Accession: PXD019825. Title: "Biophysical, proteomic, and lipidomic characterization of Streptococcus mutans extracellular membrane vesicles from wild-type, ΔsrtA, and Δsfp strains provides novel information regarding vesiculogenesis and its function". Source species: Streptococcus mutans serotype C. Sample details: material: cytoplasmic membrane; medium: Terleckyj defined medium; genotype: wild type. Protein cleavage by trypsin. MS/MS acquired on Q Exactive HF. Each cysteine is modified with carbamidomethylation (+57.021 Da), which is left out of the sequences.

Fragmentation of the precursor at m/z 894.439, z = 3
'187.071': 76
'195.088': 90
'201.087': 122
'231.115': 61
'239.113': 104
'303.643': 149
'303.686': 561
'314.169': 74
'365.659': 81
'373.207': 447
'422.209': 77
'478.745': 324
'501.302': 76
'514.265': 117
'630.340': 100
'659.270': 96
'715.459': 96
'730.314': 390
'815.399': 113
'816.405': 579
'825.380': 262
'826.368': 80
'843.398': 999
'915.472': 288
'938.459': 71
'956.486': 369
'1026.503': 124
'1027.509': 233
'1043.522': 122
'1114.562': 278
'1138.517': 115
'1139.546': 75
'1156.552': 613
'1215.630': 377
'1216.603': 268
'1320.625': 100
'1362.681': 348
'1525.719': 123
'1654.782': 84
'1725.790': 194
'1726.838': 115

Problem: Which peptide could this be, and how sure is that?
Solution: HTAAYDALIAEYFTAQVGEEKPEK [firm, 99%]

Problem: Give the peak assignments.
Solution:
m/z 187.071: int. DA
m/z 201.087: int. AE
m/z 239.113: b2
m/z 314.169: int. IAE
m/z 365.659: b7 2+
m/z 373.207: y3
m/z 422.209: b8 2+
m/z 478.745: b9 2+
m/z 501.302: y4
m/z 514.265: b10 2+
m/z 630.340: y5
m/z 659.270: b6
m/z 730.314: b7
m/z 815.399: a8
m/z 816.405: y7
m/z 825.380: b8-H2O
m/z 843.398: b8
m/z 915.472: y8
m/z 938.459: b9-H2O
m/z 956.486: b9
m/z 1026.503: b19 2+
m/z 1027.509: b10
m/z 1043.522: y9
m/z 1114.562: y10
m/z 1156.552: b11
m/z 1215.630: y11
m/z 1362.681: y12
m/z 1525.719: y13
m/z 1654.782: y14
m/z 1725.790: y15

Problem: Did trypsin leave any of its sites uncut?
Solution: No.

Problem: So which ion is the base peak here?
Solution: m/z 843.398: b8, the first 8 residues (HTAAYDAL), charge 1+.